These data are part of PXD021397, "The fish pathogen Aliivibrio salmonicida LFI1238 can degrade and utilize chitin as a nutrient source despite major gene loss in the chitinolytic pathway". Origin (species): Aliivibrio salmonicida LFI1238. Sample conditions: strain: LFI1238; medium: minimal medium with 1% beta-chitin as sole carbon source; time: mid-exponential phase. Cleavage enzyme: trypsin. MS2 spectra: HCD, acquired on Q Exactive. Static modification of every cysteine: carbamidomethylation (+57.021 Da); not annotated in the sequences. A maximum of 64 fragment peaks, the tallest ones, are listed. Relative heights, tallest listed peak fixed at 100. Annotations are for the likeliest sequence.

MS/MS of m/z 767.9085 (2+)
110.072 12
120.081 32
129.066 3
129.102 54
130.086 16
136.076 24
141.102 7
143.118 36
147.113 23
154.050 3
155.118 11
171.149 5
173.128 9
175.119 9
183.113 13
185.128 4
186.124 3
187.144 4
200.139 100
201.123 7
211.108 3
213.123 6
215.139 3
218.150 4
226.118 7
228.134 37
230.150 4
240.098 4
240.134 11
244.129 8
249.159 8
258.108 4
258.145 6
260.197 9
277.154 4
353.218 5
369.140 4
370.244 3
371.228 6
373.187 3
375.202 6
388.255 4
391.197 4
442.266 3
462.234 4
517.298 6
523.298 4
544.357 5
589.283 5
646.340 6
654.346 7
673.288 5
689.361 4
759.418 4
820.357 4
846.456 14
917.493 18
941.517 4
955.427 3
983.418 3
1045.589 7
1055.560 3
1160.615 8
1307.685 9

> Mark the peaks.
{"120.081": "imm F", "129.102": "y1-H2O", "130.086": "y1-NH3", "147.113": "y1", "173.128": "internal SI-CO", "183.113": "internal SI-H2O", "200.139": "a2", "201.123": "internal SI", "211.108": "b2-NH3", "228.134": "b2", "240.098": "internal EQ-H2O", "244.129": "internal DK", "258.108": "internal EQ", "260.197": "y2", "370.244": "y3-H2O", "371.228": "y3-NH3", "375.202": "b3", "388.255": "y3", "391.197": "internal FDK", "462.234": "internal FDKA", "517.298": "y4", "523.298": "y9++", "646.340": "y5", "654.346": "y11++", "689.361": "b6", "759.418": "y6", "846.456": "y7", "917.493": "y8", "1045.589": "y9", "1160.615": "y10", "1307.685": "y11"}

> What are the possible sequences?
  NIFDKASIEEQLK, 0.99